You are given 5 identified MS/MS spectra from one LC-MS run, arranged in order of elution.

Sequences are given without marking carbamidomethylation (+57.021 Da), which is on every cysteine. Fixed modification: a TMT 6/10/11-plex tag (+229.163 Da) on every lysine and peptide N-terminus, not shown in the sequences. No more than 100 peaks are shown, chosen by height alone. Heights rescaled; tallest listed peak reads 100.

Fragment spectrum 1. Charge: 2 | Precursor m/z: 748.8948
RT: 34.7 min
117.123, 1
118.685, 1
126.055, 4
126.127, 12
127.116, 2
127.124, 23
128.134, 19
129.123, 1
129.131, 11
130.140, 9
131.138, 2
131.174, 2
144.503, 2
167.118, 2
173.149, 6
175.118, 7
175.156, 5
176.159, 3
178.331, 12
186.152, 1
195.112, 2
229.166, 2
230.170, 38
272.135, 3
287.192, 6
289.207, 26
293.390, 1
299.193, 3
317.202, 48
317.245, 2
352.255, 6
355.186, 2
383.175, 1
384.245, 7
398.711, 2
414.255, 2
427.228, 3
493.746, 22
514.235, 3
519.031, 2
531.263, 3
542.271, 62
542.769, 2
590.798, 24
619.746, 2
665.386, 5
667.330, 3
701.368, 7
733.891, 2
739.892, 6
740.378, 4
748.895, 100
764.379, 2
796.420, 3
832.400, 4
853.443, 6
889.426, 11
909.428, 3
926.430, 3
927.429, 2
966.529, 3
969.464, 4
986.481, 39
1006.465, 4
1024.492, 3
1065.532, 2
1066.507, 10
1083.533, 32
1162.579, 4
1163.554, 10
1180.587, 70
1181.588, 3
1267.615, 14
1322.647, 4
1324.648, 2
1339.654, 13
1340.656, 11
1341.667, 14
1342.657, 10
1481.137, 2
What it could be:
* SPPPGMGLNQNR, probability 0.99
Molecular formula: C60[13C]4H106N19[15N]O19S; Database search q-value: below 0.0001
Annotation: 126.127: tag reporter, 127.124: tag reporter, 128.134: tag reporter, 129.131: tag reporter, 130.140: tag reporter, 131.138: tag reporter, 167.118: int. PP-CO, 175.118: y1, 195.112: int. PP, 230.170: whole tag, 272.135: y2-NH3, 289.207: a1, 317.202: b1, 383.175: int. PPGM, 414.255: b2, 493.746: y9^2, 514.235: y4-NH3, 531.263: y4, 542.271: y10^2, 542.769: y10^2+i, 590.798: y11^2, 665.386: b5, 701.368: y6, 739.892: prec-H2O^2, 740.378: prec-NH3^2, 748.895: prec^2, 796.420: b6, 832.400: y7, 853.443: b7, 889.426: y8, 966.529: b8, 969.464: y9-NH3, 986.481: y9, 1066.507: y10-NH3, 1083.533: y10, 1163.554: y11-NH3, 1180.587: y11, 1181.588: y11+i

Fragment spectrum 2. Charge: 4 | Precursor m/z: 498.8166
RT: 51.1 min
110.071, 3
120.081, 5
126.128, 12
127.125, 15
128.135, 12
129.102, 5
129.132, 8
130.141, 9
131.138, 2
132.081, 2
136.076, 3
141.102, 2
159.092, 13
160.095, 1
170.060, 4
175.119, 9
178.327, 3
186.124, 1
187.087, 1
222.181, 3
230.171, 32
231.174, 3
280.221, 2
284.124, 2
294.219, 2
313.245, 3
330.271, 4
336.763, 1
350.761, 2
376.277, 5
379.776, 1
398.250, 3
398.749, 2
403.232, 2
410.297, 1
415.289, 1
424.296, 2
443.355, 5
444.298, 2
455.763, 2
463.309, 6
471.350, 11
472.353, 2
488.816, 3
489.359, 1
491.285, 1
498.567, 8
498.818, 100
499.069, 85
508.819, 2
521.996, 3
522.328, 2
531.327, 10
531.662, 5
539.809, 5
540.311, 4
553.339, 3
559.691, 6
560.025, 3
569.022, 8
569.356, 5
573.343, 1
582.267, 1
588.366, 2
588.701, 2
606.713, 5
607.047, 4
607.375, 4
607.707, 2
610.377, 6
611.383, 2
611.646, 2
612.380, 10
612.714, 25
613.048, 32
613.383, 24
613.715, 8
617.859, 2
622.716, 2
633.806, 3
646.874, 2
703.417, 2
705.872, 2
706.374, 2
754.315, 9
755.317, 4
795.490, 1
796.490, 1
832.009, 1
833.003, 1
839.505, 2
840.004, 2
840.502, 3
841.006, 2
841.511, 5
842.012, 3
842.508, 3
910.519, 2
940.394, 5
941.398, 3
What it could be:
* KLFEEEKLLR, probability 0.99
Molecular formula: C84[13C]12H161N18[15N]3O23; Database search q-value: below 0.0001
Annotation: 120.081: immonium F, 126.128: tag reporter, 127.125: tag reporter, 128.135: tag reporter, 129.132: tag reporter, 130.141: tag reporter, 131.138: tag reporter, 175.119: y1, 230.171: whole tag, 231.174: whole tag+i, 294.219: b1^2, 350.761: b2^2, 379.776: y4^2, 415.289: b3-H2O^2, 424.296: b3^2, 444.298: y5^2, 488.816: b4^2, 498.818: prec^4, 499.069: prec^4+i, 508.819: y6^2, 531.327: b7^3, 531.662: b7^3+i, 553.339: b5^2, 569.022: b8^3, 569.356: b8^3+i, 573.343: y7^2, 606.713: b9^3, 607.047: b9^3+i, 617.859: b6^2, 646.874: y8^2, 703.417: y9^2

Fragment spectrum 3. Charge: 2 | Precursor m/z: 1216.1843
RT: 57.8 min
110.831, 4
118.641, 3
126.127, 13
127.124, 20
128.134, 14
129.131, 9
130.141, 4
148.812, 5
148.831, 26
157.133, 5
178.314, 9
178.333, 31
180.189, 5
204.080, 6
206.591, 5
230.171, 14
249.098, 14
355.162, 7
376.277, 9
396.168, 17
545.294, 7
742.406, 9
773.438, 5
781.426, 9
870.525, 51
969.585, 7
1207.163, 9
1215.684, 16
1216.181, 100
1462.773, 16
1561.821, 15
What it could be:
* EWVESMGGKVPPATQK, probability 0.90
Molecular formula: C101[13C]12H182N23[15N]3O30S; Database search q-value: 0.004
Annotation: 126.127: tag reporter, 127.124: tag reporter, 128.134: tag reporter, 129.131: tag reporter, 130.141: tag reporter, 230.171: whole tag, 376.277: y1, 545.294: b2, 781.426: b10^2, 870.525: y6, 969.585: y7, 1207.163: prec-H2O^2, 1216.181: prec^2, 1462.773: b9, 1561.821: b10

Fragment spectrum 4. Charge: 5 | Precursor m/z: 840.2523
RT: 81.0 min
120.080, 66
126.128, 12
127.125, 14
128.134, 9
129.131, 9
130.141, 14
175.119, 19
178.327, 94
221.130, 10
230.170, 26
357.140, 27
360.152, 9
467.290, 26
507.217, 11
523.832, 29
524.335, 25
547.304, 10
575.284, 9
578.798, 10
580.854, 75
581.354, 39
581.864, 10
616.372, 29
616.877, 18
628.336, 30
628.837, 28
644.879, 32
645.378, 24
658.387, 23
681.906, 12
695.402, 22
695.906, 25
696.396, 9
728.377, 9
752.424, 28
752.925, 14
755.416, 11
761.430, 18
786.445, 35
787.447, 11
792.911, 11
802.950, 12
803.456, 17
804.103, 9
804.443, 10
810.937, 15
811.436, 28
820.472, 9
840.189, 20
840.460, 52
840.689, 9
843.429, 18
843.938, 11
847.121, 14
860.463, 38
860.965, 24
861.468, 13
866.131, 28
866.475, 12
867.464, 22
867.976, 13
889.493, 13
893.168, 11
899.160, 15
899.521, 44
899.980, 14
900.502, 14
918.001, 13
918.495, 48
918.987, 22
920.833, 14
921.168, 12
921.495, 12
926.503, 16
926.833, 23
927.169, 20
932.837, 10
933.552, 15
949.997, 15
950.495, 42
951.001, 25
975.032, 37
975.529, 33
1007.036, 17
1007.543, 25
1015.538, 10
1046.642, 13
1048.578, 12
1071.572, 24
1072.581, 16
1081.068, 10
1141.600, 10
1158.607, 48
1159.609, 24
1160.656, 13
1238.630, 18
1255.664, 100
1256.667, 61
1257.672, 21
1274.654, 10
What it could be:
* RVYATILNAGTNTDGFKEQGVTFPSGDIQEQLIR, probability 0.99
Molecular formula: C180[13C]8H300N48[15N]2O58; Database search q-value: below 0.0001
Annotation: 120.080: immonium F, 126.128: tag reporter, 127.125: tag reporter, 128.134: tag reporter, 129.131: tag reporter, 130.141: tag reporter, 175.119: y1, 230.170: whole tag, 357.140: int. PSGD, 467.290: b6^2, 523.832: b7^2, 524.335: b7^2+i, 580.854: b8^2, 581.354: b8^2+i, 616.372: b9^2, 616.877: b9^2+i, 628.336: y11^2, 628.837: y11^2+i, 644.879: b10^2, 645.378: b10^2+i, 658.387: y5, 695.402: b11^2, 695.906: b11^2+i, 752.424: b12^2, 752.925: b12^2+i, 786.445: y6, 787.447: y6+i, 792.911: y14-H2O^2, 802.950: b13^2, 803.456: b5-NH3, 804.103: b18^3, 804.443: b18^3+i, 820.472: b5, 860.463: b14^2, 860.965: b14^2+i, 861.468: b14^2+2i, 899.521: y7, 933.552: b6, 949.997: y17-H2O^2, 1046.642: b7, 1071.572: y9, 1072.581: y9+i, 1141.600: y10-NH3, 1158.607: y10, 1159.609: y10+i, 1238.630: y11-NH3, 1255.664: y11, 1256.667: y11+i, 1257.672: y11+2i

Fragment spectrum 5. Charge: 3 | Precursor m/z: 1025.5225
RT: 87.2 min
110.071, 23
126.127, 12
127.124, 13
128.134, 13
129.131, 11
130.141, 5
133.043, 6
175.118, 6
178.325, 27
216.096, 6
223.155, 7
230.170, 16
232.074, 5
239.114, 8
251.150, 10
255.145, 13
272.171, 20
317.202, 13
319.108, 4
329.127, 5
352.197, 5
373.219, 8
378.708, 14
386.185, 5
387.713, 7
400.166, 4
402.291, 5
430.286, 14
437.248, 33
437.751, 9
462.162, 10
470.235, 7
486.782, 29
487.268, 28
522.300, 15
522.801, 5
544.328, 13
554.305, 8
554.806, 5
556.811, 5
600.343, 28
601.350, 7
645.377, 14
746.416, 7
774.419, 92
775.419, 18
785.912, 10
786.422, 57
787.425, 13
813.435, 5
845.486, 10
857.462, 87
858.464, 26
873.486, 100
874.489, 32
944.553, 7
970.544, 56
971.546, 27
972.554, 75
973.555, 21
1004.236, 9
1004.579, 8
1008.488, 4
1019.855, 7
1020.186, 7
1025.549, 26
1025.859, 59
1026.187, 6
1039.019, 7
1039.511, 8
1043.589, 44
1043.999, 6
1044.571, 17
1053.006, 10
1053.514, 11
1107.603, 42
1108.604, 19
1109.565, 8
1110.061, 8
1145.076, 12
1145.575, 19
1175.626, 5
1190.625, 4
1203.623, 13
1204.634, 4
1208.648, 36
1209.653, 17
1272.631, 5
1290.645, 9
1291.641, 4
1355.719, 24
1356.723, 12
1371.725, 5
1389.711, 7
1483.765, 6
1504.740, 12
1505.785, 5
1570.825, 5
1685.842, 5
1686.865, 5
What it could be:
* SINTEVVACSVDSQFTHLAWINTPR, probability 0.99
Molecular formula: C132[13C]4H213N36[15N]O42S; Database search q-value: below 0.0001
Annotation: 110.071: immonium H, 126.127: tag reporter, 127.124: tag reporter, 128.134: tag reporter, 129.131: tag reporter, 130.141: tag reporter, 133.043: immonium C(cam), 175.118: y1, 216.096: int. NT, 223.155: int. HL-CO, 230.170: whole tag, 232.074: int. AC, 239.114: int. TH, 251.150: int. HL, 255.145: y2-NH3, 272.171: y2, 317.202: b1, 319.108: int. ACS, 352.197: int. THL, 373.219: y3, 402.291: a2, 430.286: b2, 462.162: int. CSVD, 470.235: y4-NH3, 544.328: b3, 554.305: y9^2, 554.806: y9^2+i, 600.343: y5, 601.350: y5+i, 645.377: b4, 774.419: b5, 775.419: b5+i, 785.912: y13^2, 786.422: y6, 787.425: y6+i, 845.486: a6, 857.462: y7, 858.464: y7+i, 873.486: b6, 874.489: b6+i, 944.553: a7, 970.544: y8, 971.546: y8+i, 972.554: b7, 973.555: b7+i, 1019.855: prec-NH3^3, 1020.186: prec-NH3^3+i, 1043.589: b8, 1043.999: b17-H2O^2, 1053.006: b17^2, 1053.514: b17^2+i, 1107.603: y9, 1108.604: y9+i, 1145.076: b19^2, 1145.575: b19^2+i, 1175.626: a9, 1203.623: b9, 1204.634: b9+i, 1208.648: y10, 1209.653: y10+i, 1272.631: b10-H2O, 1290.645: b10, 1291.641: b10+i, 1355.719: y11, 1356.723: y11+i, 1371.725: b11-H2O, 1389.711: b11, 1483.765: y12, 1504.740: b12, 1570.825: y13, 1685.842: y14

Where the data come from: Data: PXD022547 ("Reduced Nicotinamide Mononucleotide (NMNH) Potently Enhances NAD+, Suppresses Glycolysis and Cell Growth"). Source organism: Homo sapiens. Conditions of this sample: material: cultured cells. Digested with trypsin. The peptide ions were fragmented by HCD; the mass spectrometer was Orbitrap Fusion Lumos.